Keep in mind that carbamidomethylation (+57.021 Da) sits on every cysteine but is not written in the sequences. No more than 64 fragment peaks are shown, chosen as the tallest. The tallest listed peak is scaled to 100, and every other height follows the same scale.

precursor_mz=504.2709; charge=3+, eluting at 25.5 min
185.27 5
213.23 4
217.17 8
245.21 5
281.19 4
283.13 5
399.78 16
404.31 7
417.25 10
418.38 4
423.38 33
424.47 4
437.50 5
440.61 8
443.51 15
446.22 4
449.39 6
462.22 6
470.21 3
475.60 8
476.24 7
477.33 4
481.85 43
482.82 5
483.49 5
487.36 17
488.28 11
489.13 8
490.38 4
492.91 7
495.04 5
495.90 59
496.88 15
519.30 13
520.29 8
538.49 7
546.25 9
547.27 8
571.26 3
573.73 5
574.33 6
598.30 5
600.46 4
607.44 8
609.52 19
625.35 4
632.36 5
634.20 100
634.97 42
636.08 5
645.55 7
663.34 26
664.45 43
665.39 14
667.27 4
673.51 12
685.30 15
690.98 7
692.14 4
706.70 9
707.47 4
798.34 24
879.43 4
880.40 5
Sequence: VSALTHAAQIGETGR (confidence 0.98)
PTMs: none
Chemical formula: C63H107N21O22
Calculated mass: 1509.7900 Da
Precursor mass error: +0.6 ppm
Explained intensity: 11%
Cleavages seen: 6 of 14
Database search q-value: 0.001
Source protein: NUA/TPR/MLP1-2-like domain-containing protein (CHLRE_11g468356v5, A0A2K3D847)
Protein positions: 202-216
Residues whose order the peaks leave open: A3-H6, A7-Q9, E12-R15
Assigned peaks:
440.61 → b9^2
462.22 → y4
519.30 → y5
609.52 → b6
632.36 → y6
663.34 → y13^2
706.70 → y14^2
879.43 → b9

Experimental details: This sample is of Chlamydomonas reinhardtii origin. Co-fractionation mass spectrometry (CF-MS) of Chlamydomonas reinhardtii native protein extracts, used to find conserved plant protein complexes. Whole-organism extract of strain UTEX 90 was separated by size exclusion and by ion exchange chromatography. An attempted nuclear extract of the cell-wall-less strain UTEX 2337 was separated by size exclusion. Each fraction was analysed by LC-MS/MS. The sample: run type: fraction series; material: whole cells; fraction: 50. Cleaved with trypsin. The spectra were recorded with CID fragmentation. The fragment scans are low resolution (about ±0.5 m/z).